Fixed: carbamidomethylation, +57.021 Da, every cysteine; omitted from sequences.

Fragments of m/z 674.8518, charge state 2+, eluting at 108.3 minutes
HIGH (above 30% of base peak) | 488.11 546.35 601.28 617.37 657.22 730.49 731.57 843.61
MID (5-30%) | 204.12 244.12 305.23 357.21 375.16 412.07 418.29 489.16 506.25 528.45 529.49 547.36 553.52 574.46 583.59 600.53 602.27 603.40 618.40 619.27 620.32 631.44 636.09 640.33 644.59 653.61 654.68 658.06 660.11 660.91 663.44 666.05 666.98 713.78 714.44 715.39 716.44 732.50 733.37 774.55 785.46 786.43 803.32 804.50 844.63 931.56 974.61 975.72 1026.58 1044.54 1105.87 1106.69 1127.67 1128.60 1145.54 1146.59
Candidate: ENMMLLAQLTGK (0.99)
Calculated monoisotopic mass: 1347.6890 Da
Cleavages seen: 9 of 11
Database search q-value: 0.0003
Organism: Bacillus subtilis
Precursor neutral mass: 1347.689 Da
Ions assigned:
| m/z | ion |
|---|---|
| 204.12 | y2 |
| 305.23 | y3 |
| 418.29 | y4 |
| 546.35 | y5 |
| 617.37 | y6 |
| 730.49 | y7 |
| 843.61 | y8 |
| 974.61 | y9 |
| 553.52 | y10 2+ |
| 244.12 | b2 |
| 375.16 | b3 |
| 506.25 | b4 |
| 619.27 | b5 |
| 803.32 | b7 |
| 931.56 | b8 |
| 1044.54 | b9 |
| 1145.54 | b10 |
| 528.45 | y5-H2O |
| 357.21 | b3-H2O |
| 601.28 | b5-H2O |
| 714.44 | b6-H2O |
| 785.46 | b7-H2O |
| 1026.58 | b9-H2O |
| 1127.67 | b10-H2O |
| 488.11 | y9 2+ or b4-H2O |
| 666.05 | precursor-H2O 2+ |
| 547.36 | y5 M+1 |
| 618.40 | y6 M+1 |
| 620.32 | b5 M+1 |
| 731.57 | y7 M+1 |
| 804.50 | b7 M+1 |
| 844.63 | y8 M+1 |
| 975.72 | y9 M+1 |
| 1146.59 | b10 M+1 |

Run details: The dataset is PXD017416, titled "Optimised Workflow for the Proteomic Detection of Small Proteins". Organism of origin: Bacillus subtilis subsp. subtilis str. 168. Proteolysis was carried out with trypsin. Acquired with CID fragmentation. Fragment tolerance: 0.5 m/z.